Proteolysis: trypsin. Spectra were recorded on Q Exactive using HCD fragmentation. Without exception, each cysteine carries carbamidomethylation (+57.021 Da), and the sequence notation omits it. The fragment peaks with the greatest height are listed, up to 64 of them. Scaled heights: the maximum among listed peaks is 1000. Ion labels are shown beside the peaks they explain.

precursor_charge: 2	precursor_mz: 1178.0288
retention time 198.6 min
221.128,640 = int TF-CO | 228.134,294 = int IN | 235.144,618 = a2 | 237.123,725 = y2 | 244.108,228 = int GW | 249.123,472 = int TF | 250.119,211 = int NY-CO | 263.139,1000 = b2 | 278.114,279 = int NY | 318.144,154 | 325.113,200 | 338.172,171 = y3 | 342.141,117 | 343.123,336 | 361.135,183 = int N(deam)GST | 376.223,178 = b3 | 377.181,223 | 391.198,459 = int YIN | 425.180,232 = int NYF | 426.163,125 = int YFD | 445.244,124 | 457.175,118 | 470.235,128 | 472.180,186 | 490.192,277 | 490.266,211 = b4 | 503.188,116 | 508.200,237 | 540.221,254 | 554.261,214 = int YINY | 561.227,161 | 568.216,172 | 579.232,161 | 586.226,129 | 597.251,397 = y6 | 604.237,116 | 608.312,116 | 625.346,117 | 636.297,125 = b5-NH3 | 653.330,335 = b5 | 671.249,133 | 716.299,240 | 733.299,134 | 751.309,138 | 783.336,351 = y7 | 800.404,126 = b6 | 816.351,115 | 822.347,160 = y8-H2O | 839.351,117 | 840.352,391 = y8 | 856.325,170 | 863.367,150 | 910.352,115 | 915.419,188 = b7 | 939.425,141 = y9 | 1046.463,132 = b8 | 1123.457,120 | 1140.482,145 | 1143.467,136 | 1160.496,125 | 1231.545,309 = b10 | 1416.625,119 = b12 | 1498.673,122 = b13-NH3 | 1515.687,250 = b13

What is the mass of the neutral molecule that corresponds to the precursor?
The expression (m/z − 1.00728) × 2 evaluates to 2354.043 Da.

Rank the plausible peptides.
VYINYFDMNAANVGWN(deam)GSTFA, very likely, 95%

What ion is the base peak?
The ion at m/z 263.139 is b2, corresponding to the first 2 residues (VY), charge 1+.